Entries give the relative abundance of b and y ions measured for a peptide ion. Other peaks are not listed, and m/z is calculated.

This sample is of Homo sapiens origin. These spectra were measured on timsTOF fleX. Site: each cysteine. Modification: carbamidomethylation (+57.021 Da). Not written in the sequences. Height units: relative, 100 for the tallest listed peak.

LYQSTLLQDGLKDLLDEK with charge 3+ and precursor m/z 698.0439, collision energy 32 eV
277.155 51 b2+
391.182 45 y3+
405.213 17 b3+
504.266 36 y4+
515.793 79 y9++
593.293 21 b5+
617.350 8 y5+
637.335 100 y11++
693.877 44 y12++
738.391 79 b13++
750.419 43 y13++
800.943 63 y14++
844.459 60 y15++
860.472 7 y7+
908.489 56 y16++
908.988 95 b16++
990.020 52 y17++
1030.578 33 y9+
1386.747 44 y12+

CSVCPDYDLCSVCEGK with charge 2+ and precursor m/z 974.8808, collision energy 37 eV
347.138 24 b3+
493.208 59 y4+
507.169 100 b4+
592.276 35 y5+
604.222 40 b5+
679.308 44 y6+
719.249 21 b6+
839.339 47 y7+
882.312 42 b7+
997.339 33 b8+
1067.450 54 y9+
1110.423 8 b9+
1230.513 10 y10+
1270.454 8 b10+
1442.593 8 y12+
1456.554 32 b12+
1602.623 64 y13+
1616.585 12 b13+

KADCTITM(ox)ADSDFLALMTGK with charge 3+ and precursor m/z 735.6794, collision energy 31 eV
305.182 44 y3+
345.168 46 b6++
436.222 47 y4+
469.210 40 b8++
475.197 60 b4+
504.728 61 b9++
549.307 52 y5+
562.242 36 b10++
576.245 25 b5+
599.295 64 y11++
605.758 47 b11++
620.344 100 y6+
663.271 31 b12++
689.329 56 b6+
708.331 7 y13++
733.428 72 y7+
736.805 79 b13++
758.855 46 y14++
790.376 34 b7+
793.347 51 b14++
880.496 75 y8+
885.408 36 b16++
937.412 40 b8+
995.523 62 y9+
1001.452 34 b18++
1008.449 9 b9+
1038.968 59 y19++
1082.555 51 y10+
1123.476 9 b10+
1197.582 40 y11+
1268.619 38 y12+
1325.535 16 b12+
1472.603 40 b13+
1516.702 7 y14+

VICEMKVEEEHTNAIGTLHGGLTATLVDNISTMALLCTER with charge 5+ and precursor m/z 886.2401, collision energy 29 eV
405.209 52 y3+
565.240 70 y4+
678.324 100 y5+
791.408 32 y6+
862.445 38 y7+
868.440 67 y15++
993.486 10 y8+
1094.533 43 y9+
1096.527 36 b19++
1181.565 37 y10+
1408.692 11 y12+